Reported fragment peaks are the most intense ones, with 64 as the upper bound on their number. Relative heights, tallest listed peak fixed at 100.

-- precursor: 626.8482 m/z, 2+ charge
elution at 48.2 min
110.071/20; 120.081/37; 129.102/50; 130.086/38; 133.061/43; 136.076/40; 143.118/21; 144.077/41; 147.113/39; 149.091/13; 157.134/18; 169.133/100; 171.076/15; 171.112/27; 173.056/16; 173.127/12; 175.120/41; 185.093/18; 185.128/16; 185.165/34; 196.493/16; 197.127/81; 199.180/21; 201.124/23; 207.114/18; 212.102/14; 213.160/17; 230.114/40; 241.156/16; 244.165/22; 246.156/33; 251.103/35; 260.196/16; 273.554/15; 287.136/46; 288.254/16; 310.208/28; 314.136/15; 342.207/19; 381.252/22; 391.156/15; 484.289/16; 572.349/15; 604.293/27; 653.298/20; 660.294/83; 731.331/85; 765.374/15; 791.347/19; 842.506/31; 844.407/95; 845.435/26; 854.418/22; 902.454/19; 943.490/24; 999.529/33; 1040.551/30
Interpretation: LVPVIAPSDDAR
Probability: 99%
Modified residues: none
Theoretical neutral mass: 1251.6823 Da
Mass error: -0.4 ppm
Matched intensity: 28%
Bond coverage: 7 of 11
From protein: Filamin-B (FLNB, O75369)
Measured neutral mass: 1251.682 Da
Specificity: one end was not made by the enzyme
Residues whose order the peaks leave open: L1-V2, P7-D10
Interpreted peaks: 844.407 (y8), 731.331 (y7), 660.294 (y6), 175.120 (y1), 185.165 (a2), 246.156 (y2), 1040.551 (y10), 310.208 (b3), 943.490 (y9), 381.252 (internal PVIA), 213.160 (b2)

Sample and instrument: The biological source of the sample is Homo sapiens. Conditions of this sample: material: laser-microdissected kidney biopsy tissue (FFPE); clinical group: idiopathic nephrotic syndrome. Digestion of the proteins employed trypsin. Measured on Orbitrap Exploris 480 (HCD).